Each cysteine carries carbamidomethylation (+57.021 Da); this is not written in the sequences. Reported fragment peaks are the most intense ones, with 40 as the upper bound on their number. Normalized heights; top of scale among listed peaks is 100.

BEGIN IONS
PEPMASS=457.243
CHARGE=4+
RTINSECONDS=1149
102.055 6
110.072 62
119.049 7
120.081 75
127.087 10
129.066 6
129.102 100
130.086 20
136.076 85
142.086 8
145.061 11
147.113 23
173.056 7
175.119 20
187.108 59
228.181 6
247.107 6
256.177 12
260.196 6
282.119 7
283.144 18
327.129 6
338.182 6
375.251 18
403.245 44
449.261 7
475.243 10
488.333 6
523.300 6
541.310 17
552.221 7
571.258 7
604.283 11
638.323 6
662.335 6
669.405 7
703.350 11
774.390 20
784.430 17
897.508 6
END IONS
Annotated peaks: 147.113 y1; 260.196 y2; 541.310 y5; 669.405 y6; 784.430 y7; 897.508 y8; 449.261 y8^2; 129.102 y1-18; 130.086 y1-17; 523.300 y5-18; 187.108 a2; 282.119 int SGH; 327.129 int PDN; 110.072 Imm-H
Plausible peptides: {"DVKPDNM[Oxidation]LLDKSGHLK": "90%"}
Mods: oxidation on M7
Molecular formula: C78H132N22O26S
Bonds covered: 6 of 15
Organism: Homo sapiens
Neutral mass: 1824.943 Da

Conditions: Sampled organism(s): Homo sapiens. Recorded for this sample: material: primary fibroblasts; treatment: interleukin 1-beta; extract: cytoplasmic fraction; method: Q Exactive, data-dependent, label-free. For digestion, trypsin was used. Fragmented using HCD.